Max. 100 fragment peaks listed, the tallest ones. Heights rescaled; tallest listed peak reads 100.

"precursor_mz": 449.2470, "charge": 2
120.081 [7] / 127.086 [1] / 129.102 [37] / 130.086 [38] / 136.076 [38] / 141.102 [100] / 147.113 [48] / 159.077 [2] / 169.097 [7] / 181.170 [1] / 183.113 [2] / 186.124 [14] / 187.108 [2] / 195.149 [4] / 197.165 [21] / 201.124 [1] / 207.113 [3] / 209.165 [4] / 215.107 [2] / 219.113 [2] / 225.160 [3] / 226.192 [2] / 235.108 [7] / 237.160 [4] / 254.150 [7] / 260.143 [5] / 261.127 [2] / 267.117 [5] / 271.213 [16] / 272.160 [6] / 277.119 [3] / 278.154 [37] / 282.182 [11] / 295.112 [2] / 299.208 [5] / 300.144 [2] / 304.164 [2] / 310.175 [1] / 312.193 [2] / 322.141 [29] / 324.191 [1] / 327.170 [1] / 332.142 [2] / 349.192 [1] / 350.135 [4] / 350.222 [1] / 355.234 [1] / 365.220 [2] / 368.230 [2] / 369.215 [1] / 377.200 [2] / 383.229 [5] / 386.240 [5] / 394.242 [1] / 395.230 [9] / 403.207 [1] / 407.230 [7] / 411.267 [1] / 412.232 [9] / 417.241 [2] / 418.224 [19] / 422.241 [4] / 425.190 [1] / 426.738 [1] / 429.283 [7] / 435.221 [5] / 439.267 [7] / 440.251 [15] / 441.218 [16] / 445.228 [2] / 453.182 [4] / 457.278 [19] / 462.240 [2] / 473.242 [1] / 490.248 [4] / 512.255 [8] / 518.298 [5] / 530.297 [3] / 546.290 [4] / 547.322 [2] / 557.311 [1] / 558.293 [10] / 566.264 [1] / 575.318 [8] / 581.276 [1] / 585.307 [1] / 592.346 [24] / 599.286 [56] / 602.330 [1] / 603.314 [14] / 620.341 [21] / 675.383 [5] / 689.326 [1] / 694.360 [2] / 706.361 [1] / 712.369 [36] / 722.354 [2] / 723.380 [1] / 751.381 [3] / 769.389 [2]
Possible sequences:
* K[+57.0215]ISAYMK: 0.60
* [+57.0215]-KISAYMK: 0.30
Observed mass: 896.479 Da
Annotated peaks (top candidate): y5 = 599.286, y1 = 147.113, imm. Y = 136.076, y1-NH3 = 130.086, y2 = 278.154, y1-H2O = 129.102, y6 = 712.369, internal SAY = 322.141, a5 = 592.346, b5 = 620.341, b4 = 457.278, y3 = 441.218, a2 = 271.213, b4-NH3 = 440.251, b5-NH3 = 603.314, b2-NH3 = 282.182, y4 = 512.255, internal AY = 235.108, internal ISA-H2O = 254.150, a4 = 429.283, b4-H2O = 439.267, internal ISA = 272.160, y2-H2O = 260.143, b3 = 386.240, b2 = 299.208, internal ISAY = 435.221, internal YM-CO = 267.117, internal SAYM = 453.182, b6 = 751.381, internal AY-CO = 207.113, b3-H2O = 368.230, internal YM = 295.112, y6-H2O = 694.360, internal IS-H2O = 183.113, y5^2+ = 300.144, y2-NH3 = 261.127, internal SA = 159.077, b5-H2O = 602.330, y5-H2O = 581.276, b3-NH3 = 369.215, internal IS = 201.124

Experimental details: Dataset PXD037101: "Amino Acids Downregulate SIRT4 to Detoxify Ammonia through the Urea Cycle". Sample organism: Mus musculus. Sample conditions: material: liver; extract: carbamyl-lysine peptide immunoenrichment. The protein sample was treated with trypsin for digestion. Fragmentation by HCD; spectra measured on Orbitrap Fusion Lumos.